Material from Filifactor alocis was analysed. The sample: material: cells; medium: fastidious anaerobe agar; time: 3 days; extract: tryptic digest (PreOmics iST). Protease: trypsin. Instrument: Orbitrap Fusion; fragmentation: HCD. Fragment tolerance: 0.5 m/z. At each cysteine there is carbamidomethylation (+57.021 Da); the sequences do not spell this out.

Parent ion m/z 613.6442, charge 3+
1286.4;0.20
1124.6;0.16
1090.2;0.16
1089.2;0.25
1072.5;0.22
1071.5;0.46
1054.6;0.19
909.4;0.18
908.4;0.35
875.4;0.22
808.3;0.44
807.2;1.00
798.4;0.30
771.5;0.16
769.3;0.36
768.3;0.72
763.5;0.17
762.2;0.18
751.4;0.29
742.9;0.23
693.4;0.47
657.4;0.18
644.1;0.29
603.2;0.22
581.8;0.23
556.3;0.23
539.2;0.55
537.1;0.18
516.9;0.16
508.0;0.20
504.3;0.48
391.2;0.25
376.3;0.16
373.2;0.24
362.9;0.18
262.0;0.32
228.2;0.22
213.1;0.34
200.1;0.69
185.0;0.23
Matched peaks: 262.0 (y2 +DK), 391.2 (y3 +E), 504.3 (y4 +I), 603.2 (y5 +V), 807.2 (y7 +GF), 908.4 (y8 +T), 1071.5 (y9 +Y), 228.2 (b2 +KV), 556.3 (b5 +DVN), 768.3 (b7 +PD), 516.9 (b9 2+ +YT), 1089.2 (b10 +G), 373.2 (y3-H2O), 539.2 (b5-NH3), 751.4 (b7-NH3), 508.0 (b9-H2O 2+), 200.1 (a2), 769.3 (b7 isotope), 808.3 (y7 isotope), 909.4 (y8 isotope), 1072.5 (y9 isotope), 1090.2 (b10 isotope)
Candidate: KVDVNPDYTGFVIEDK (99%)
Precursor error: +0.5 ppm
Matched intensity: 66%
Protein: Hypoxanthine phosphoribosyltransferase (hpt, D6GR34)
Position in protein: 137-152
Organism: Filifactor alocis
Observed mass: 1837.911 Da